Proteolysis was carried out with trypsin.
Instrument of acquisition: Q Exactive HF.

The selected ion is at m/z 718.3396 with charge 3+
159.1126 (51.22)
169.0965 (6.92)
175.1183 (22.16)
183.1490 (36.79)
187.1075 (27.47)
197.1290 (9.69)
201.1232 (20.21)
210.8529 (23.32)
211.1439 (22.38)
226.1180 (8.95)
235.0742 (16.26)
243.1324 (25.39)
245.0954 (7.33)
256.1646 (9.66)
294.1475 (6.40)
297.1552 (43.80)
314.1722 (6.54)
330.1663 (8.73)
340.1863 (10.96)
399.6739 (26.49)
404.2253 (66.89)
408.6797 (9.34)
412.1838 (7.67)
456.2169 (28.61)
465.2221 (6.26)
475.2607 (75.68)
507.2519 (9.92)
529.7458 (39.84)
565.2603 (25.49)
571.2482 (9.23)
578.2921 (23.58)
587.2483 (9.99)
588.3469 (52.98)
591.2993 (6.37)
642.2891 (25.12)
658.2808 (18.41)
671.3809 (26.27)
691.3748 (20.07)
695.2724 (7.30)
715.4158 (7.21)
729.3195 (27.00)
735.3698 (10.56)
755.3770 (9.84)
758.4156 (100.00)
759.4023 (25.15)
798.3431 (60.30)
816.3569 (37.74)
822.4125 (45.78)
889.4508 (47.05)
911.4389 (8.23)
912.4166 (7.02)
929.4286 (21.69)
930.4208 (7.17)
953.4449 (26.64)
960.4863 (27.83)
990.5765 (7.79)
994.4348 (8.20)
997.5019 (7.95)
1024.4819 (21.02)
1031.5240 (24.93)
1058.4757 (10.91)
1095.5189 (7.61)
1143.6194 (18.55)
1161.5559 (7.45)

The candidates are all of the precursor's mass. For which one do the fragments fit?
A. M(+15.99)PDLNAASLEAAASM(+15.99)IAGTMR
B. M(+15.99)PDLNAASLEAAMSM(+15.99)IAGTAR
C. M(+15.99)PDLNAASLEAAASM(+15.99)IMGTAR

B, i.e. M(+15.99)PDLNAASLEAAMSM(+15.99)IAGTAR.

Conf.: strong, 95%
Ions assigned: 175.1183 y1, 245.0954 b2, 314.1722 int. LEA, 330.1663 int. SLE, 404.2253 y4, 475.2607 y5, 587.2483 b5, 588.3469 y6, 658.2808 b6, 671.3809 y7-CH4SO, 729.3195 b7, 735.3698 y7, 758.4156 y8-CH4SO, 798.3431 b8-H2O, 816.3569 b8, 822.4125 y8, 889.4508 y9-CH4SO, 911.4389 b9-H2O, 912.4166 b9-NH3, 929.4286 b9, 953.4449 y9, 960.4863 y10-CH4SO, 1024.4819 y10, 1031.5240 y11-CH4SO, 1058.4757 b10, 1095.5189 y11